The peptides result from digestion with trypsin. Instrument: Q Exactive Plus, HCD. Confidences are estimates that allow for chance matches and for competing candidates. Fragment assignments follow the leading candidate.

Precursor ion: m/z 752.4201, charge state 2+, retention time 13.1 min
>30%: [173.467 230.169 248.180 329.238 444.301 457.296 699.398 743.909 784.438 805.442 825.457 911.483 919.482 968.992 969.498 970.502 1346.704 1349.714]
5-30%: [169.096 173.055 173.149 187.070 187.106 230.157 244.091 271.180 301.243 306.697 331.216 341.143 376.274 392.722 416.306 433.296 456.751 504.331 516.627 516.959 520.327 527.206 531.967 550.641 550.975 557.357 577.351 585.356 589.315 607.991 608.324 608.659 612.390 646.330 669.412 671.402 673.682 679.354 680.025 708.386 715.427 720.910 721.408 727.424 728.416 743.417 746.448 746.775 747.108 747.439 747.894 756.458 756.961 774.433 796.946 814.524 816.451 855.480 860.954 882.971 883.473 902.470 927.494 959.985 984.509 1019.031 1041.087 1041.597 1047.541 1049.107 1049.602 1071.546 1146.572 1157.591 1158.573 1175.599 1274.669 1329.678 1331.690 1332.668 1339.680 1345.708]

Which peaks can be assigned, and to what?
376.274 is y1, 433.296 is y2, 520.327 is y3, 577.351 is y4, 708.386 is y5, 805.442 is y6, 919.482 is y7, 1047.541 is y8, 1175.599 is y9, 329.238 is b1, 457.296 is b2, 585.356 is b3, 699.398 is b4, 927.494 is b6, 984.509 is b7, 1071.546 is b8, 1157.591 is y9-H2O, 1158.573 is y9-NH3, 301.243 is a1, 557.357 is a3, 671.402 is a4, 743.417 is prec-H2O²⁺, 743.909 is prec-NH3²⁺, 230.169 is whole tag

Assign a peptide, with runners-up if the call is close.
[+229.1629]-VQQNPMGSGK[+229.1629], secure, 99%

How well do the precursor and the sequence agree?
Error -1.6 ppm vs. calculated m/z 752.4213.

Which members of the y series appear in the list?
y1, y2, y3, y4, y5, y6, y7, y8 and y9.